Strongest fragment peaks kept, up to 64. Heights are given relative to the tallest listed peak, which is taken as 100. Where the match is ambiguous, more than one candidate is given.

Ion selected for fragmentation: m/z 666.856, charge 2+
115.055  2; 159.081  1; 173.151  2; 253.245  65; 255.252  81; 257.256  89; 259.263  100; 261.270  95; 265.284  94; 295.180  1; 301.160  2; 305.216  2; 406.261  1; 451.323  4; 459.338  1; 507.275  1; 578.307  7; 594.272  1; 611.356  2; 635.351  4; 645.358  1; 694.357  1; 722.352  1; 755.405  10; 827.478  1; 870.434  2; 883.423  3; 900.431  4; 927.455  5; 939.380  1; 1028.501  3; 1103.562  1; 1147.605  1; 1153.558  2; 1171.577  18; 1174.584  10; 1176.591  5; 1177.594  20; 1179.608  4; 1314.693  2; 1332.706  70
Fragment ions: 451.323 [y1], 611.356 [y2], 755.405 [y4], 870.434 [y5], 927.455 [y6], 406.261 [b1], 578.307 [b3], 722.352 [b5], 1332.706 [p], 305.216 [cleaved tag]
What it could be:
* [+304.2071]-TGDGSC[+57.0215]K[+304.2071] (90%)
Mods: a TMTpro tag on the N-terminus, carbamidomethylation on C6 and a TMTpro tag on K7
Molecular formula: C42[13C]14H95N11[15N]4O19S
Theoretical neutral mass: 1331.7000 Da
Explained intensity: 14%
Residues whose order the peaks leave open: G4-S5

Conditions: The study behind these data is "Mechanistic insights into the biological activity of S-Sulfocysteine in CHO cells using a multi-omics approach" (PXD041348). Sample species: Cricetulus griseus. Sample details: run type: fraction series; strain: CHO-K1 GS; material: cells; extract: tryptic peptides, high pH reversed-phase fraction; fraction: fraction 2. Enzyme used for proteolysis: trypsin. These spectra were measured on timsTOF Pro.